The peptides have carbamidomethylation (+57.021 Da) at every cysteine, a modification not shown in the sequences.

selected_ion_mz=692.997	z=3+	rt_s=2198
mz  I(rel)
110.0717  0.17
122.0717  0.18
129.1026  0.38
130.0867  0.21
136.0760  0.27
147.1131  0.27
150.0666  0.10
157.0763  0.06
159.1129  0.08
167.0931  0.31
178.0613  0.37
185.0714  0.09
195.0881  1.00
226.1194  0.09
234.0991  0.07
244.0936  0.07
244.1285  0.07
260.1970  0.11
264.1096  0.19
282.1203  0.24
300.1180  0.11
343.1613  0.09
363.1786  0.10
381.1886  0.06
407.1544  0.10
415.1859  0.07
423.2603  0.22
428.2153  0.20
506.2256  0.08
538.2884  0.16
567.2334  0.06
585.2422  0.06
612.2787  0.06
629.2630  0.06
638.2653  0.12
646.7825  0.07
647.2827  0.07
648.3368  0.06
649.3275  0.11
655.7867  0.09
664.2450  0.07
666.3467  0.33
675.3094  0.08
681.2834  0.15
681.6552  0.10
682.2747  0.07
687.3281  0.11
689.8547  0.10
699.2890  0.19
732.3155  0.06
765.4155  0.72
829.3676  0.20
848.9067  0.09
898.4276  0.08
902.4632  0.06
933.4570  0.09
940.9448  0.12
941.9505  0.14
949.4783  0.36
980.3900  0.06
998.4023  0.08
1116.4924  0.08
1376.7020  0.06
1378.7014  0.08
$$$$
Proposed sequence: HSVCTNPSDKWVQDYIK
How sure: 99%
Formula: C91H137N25O29S
Theoretical neutral mass: 2075.9735 Da
Matched intensity: 45%
From protein: C-C motif chemokine 14 (CCL14, Q16627)
Organism: Homo sapiens
Observed mass: 2075.969 Da
Assigned peaks: {"110.0717": "imm H", "129.1026": "y1-H2O", "130.0867": "y1-NH3", "136.0760": "imm Y", "147.1131": "y1", "260.1970": "y2", "300.1180": "int(PSD)", "343.1613": "int(VQD)", "407.1544": "int(QDY)", "423.2603": "y3", "428.2153": "int(PSDK)", "506.2256": "int(VQDY)", "538.2884": "y4", "567.2334": "b5-H2O", "585.2422": "b5", "648.3368": "y5-H2O", "666.3467": "y5", "681.2834": "b6-H2O", "687.3281": "precursor-NH3^3", "689.8547": "y11^2", "699.2890": "b6", "765.4155": "y6", "980.3900": "b9-H2O", "998.4023": "b9", "1378.7014": "y11"}

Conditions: The origin of the sample is Homo sapiens. Which fragmentation method? HCD.